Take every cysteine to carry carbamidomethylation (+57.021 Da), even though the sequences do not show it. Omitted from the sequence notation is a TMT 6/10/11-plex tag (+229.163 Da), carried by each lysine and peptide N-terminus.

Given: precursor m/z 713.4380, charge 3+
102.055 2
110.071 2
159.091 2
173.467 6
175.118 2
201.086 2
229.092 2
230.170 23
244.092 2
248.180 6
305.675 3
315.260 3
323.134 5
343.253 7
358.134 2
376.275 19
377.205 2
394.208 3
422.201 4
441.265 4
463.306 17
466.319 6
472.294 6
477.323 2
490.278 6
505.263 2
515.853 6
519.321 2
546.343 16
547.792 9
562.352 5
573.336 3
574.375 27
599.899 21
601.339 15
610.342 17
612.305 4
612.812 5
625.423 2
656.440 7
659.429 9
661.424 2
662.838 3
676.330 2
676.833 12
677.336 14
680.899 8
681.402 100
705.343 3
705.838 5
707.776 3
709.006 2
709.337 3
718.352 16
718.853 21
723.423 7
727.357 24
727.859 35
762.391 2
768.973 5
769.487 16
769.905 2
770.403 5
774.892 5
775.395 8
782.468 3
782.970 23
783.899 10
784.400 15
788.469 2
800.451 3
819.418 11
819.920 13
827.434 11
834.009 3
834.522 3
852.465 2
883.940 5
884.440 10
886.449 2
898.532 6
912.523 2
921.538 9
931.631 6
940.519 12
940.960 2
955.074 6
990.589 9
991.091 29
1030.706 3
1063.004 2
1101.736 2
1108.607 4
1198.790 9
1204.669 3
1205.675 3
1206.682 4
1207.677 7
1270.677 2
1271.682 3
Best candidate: IEEPELPAVKPTK
Estimated confidence: 99%
Formula: C90[13C]12H171N18[15N]3O27; Calculated mass: 2137.2967 Da; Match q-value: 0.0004; Source protein: Uncharacterized protein (CTHT_0074750, G0SI73); Residues: 114-126; Species: Chaetomium thermophilum; Stretches of unproven order: P4-E5
Peak annotations: 376.275 is y1, 477.323 is y2, 574.375 is y3, 931.631 is y4, 466.319 is y4^2+, 1030.706 is y5, 515.853 is y5^2+, 1101.736 is y6, 1198.790 is y7, 599.899 is y7^2+, 656.440 is y8^2+, 769.487 is y10^2+, 834.009 is y11^2+, 898.532 is y12^2+, 343.253 is b1, 472.294 is b2, 601.339 is b3, 827.434 is b5, 940.519 is b6, 1108.607 is b8, 1207.677 is b9, 782.970 is b10^2+, 315.260 is a1, 912.523 is a6, 625.423 is int(PAVK), 102.055 is imm(E), 230.170 is whole tag

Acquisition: This one is from Thermochaetoides thermophila. The peptides come from proteins digested with trypsin. Spectra from Q Exactive Plus, fragmentation method HCD.